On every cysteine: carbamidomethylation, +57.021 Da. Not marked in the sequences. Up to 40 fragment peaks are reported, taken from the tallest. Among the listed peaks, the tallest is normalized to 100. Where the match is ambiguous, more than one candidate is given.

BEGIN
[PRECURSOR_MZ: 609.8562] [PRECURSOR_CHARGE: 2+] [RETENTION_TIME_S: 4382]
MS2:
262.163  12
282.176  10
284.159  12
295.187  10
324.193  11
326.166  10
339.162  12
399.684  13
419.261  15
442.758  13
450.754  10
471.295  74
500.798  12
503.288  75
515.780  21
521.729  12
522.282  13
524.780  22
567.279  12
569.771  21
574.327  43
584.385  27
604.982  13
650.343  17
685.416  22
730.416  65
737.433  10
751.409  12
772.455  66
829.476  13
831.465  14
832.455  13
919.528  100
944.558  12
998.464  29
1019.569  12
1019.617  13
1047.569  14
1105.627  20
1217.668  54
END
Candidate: ISVFSTLPNLK, almost certain
Elemental formula: C57H95N13O16
Calculated mass: 1217.7020 Da
Precursor error: -3.4 ppm
Explained intensity: 41%
Backbone bonds with an ion: 6 of 10
Precursor neutral mass: 1217.698 Da
Fragment ions: 282.18 -> b3-H2O | 471.30 -> y4 | 500.80 -> y9-H2O++ | 584.39 -> y5 | 685.42 -> y6 | 730.42 -> b7-H2O | 772.46 -> y7 | 919.53 -> y8 | 1105.63 -> y10

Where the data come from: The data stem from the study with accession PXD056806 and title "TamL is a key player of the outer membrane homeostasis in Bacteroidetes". Origin (species): Flavobacterium johnsoniae. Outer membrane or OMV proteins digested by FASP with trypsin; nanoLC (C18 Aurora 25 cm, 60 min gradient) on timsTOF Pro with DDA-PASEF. Experimental condition: medium: CYE medium. Protein digestion was performed with trypsin. Instrument = timsTOF Pro.